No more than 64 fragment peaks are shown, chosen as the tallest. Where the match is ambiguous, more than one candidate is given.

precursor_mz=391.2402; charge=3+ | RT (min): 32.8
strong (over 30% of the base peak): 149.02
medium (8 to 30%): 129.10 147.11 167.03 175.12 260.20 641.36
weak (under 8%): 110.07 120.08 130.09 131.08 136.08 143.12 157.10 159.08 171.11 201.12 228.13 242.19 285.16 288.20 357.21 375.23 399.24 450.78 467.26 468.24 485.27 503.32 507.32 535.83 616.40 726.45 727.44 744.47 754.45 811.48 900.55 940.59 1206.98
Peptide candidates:
* TGIGVQLKDIK (99%)
Mods: none
Calculated mass: 1170.6972 Da
Explained intensity: 38%
Protein match: Prolow-density lipoprotein receptor-related protein 1 (LRP1, Q07954)
Location: 2136-2146
Species: Homo sapiens
Precursor neutral mass: 1170.699 Da
Stretches of unproven order: G4-V5
Fragment matches:
- 129.10: y1-H2O
- 130.09: y1-NH3
- 131.08: a2
- 147.11: y1
- 159.08: b2
- 228.13: internal GIG
- 242.19: y2-H2O
- 260.20: y2
- 285.16: internal GVQ
- 357.21: y3-H2O
- 375.23: y3
- 450.78: y8^2
- 503.32: y4
- 507.32: y9^2
- 535.83: y10^2
- 616.40: y5
- 726.45: y6-H2O
- 727.44: y6-NH3
- 744.47: y6
- 900.55: y8

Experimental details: Species sampled: Homo sapiens. The proteins had been digested by trypsin. Fragmentation technique: HCD.